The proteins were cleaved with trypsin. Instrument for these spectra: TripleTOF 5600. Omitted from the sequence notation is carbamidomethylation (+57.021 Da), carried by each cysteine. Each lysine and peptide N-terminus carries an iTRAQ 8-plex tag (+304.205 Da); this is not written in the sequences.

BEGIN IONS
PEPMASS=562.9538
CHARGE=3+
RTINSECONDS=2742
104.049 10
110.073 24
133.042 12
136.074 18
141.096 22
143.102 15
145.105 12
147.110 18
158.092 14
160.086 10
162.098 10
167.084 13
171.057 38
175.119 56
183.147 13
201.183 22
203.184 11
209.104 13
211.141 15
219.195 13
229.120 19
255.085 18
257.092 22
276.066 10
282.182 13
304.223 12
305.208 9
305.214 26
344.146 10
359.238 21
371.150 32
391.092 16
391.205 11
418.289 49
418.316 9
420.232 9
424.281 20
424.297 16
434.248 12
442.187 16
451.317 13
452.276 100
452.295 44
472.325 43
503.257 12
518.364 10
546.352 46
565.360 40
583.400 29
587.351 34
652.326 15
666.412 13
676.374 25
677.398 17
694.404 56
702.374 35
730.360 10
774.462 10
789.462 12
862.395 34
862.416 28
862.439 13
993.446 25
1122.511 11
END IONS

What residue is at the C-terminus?
Arginine, i.e. R.

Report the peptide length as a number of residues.
Its length is 11 residues.

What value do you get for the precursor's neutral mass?
1685.840 Da [(m/z − 1.00728) × 3].

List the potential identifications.
FLEMCDDLLAR
Match probability: 99%

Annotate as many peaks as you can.
133.042 [imm(C(cam))] | 158.092 [y1-NH3] | 175.119 [y1] | 305.214 [intact tag] | 344.146 [internal DDL] | 359.238 [y3] | 391.092 [internal CDD] | 424.281 [a1] | 452.276 [b1] | 472.325 [y4] | 565.360 [b2] | 587.351 [y5] | 666.412 [a3] | 694.404 [b3] | 702.374 [y6] | 862.416 [y7] | 993.446 [y8] | 1122.511 [y9]